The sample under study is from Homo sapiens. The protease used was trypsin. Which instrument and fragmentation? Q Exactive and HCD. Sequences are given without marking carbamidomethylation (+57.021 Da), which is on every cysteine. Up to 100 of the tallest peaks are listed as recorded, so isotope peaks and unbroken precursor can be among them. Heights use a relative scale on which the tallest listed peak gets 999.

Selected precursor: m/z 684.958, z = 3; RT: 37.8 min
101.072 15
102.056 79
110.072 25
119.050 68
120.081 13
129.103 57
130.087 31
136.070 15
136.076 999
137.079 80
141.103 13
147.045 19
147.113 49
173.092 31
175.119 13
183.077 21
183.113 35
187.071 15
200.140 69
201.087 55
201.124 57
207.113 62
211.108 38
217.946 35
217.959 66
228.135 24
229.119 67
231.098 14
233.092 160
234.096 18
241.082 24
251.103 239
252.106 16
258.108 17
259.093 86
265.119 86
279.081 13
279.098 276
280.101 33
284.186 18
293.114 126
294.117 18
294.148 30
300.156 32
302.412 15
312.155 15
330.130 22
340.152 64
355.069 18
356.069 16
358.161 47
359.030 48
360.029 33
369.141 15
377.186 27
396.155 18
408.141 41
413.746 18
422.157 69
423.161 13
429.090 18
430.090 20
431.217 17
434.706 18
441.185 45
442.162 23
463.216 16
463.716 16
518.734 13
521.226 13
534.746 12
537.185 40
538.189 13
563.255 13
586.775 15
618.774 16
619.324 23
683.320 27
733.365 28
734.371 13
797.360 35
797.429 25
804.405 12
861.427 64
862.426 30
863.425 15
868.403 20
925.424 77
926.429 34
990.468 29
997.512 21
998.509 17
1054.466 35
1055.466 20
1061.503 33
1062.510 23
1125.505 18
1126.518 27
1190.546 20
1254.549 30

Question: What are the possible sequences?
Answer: YDYEEVEAEGANK[GG]M[Oxidation]M[Oxidation]K
Match confidence: almost certain

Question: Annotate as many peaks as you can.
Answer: 136.076 immonium Y | 279.098 b2 | 251.103 a2 | 293.114 int. YE | 259.093 int. EE | 265.119 int. YE-CO | 137.079 immonium Y isotope | 102.056 immonium E | 925.424 y7 | 422.157 int. YEE | 229.119 int. EV | 861.427 y7-CH4SO | 340.152 int. EEV-H2O | 201.124 int. EV-CO | 129.103 y1-H2O | 201.087 int. EA | 147.113 y1 | 358.161 int. EEV | 441.185 y3 | 408.141 int. DYE | 537.185 int. DYEE | 211.108 int. EV-H2O | 1054.466 y8 | 797.360 y5 | 926.429 y7 isotope | 280.101 b2 isotope | 1061.503 y9-CH4SO | 300.156 int. VEA | 130.087 y1-NH3 | 173.092 int. EA-CO | 294.148 y2 | 862.426 y7-CH4SO isotope | 1254.549 y10 | 990.468 y8-CH4SO | 733.365 y5-CH4SO | 377.186 y3-CH4SO | 683.320 y4 | 241.082 int. EE-H2O | 442.162 b3 | 1062.510 y9-CH4SO isotope | 619.324 y4-CH4SO | 330.130 int. EAE | 183.077 int. EA-H2O | 1190.546 y10-CH4SO | 1055.466 y8 isotope | 868.403 y6 | 434.706 y6²⁺ | 294.117 int. YE isotope | 1125.505 y9 | 431.217 y7-CH4SO²⁺ | 258.108 int. AEG | 252.106 a2 isotope | 618.774 y10-H2O²⁺ | 463.716 y7²⁺ isotope | 463.216 y7²⁺ | 863.425 y7-CH4SO 2nd isotope | 187.071 int. EG | 231.098 int. EE-CO | 538.189 int. DYEE isotope | 521.226 int. YEEV | 518.734 y8-H2O²⁺ | 563.255 y9²⁺ | 423.161 int. YEE isotope | 734.371 y5-CH4SO isotope | 804.405 y6-CH4SO

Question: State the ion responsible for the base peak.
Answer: Ion: immonium Y. m/z: 136.076. Corresponds to the immonium ion of tyrosine.

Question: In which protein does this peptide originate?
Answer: Phosphoglucomutase-1 (PGM1, P36871), residues 428 to 443.

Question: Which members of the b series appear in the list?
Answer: b2 and b3.